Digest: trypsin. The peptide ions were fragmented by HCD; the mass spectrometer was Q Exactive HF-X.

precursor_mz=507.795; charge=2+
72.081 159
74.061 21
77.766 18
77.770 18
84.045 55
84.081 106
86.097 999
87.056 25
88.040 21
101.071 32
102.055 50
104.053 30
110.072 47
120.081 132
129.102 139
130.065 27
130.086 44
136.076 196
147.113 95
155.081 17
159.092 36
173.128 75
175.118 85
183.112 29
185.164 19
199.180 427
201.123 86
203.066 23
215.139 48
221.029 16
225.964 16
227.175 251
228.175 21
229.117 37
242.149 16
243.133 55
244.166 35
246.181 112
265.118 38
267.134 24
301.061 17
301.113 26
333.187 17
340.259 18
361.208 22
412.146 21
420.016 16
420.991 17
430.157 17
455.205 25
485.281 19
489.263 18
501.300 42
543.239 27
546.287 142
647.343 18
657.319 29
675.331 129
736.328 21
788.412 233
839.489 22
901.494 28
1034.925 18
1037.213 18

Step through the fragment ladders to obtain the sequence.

From precursor m/z 507.795 and charge 2+, the neutral mass comes to 1013.575 Da.

y ladder, read from the C-terminal end, beginning with water plus a proton (19.018):
y1 147.113: +128.095 = K
y2 246.181: +99.068 = V
y3 361.208: +115.027 = D
y(n) 489.263: +128.055 = a gap that fits Q, or A + G (order open)
y(n) 546.287: +57.024 = G
y(n) 675.331: +129.044 = E
y(n) 788.412: +113.081 = L/I
y(n) 901.494: +113.082 = L/I
The whole peptide (MH+) lies 113.09 above the last y ion, matching L/I

b ions: N-terminus first, starting mass one proton (1.007):
b2 227.175: +226.168 = tentatively L/I + L/I
b3 340.259: +113.084 = L/I

The steps fix LLLEG[gap 128.055]DVK, where a mass stands for residues that they leave open. L = Leu or Ile.

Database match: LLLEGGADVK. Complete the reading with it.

Gap 128.055 -> GA (128.059)
Whole peptide: calculated 1013.576 Da, measured 1013.575.

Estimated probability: 99%
Assignments: 86.097 is imm(L/I), 199.180 is a2, 227.175 is b2, 788.412 is y8, 72.081 is imm(V), 546.287 is y6, 129.102 is y1-H2O, 675.331 is y7, 246.181 is y2, 84.081 is imm(K-NH3), 147.113 is y1, 84.045 is imm(E-H2O), 243.133 is internal LE, 102.055 is imm(E), 215.139 is internal LE-CO, 130.086 is y1-NH3, 657.319 is y7-H2O, 901.494 is y9, 301.113 is internal GGAD, 361.208 is y3, 88.040 is imm(D), 489.263 is y5, 340.259 is b3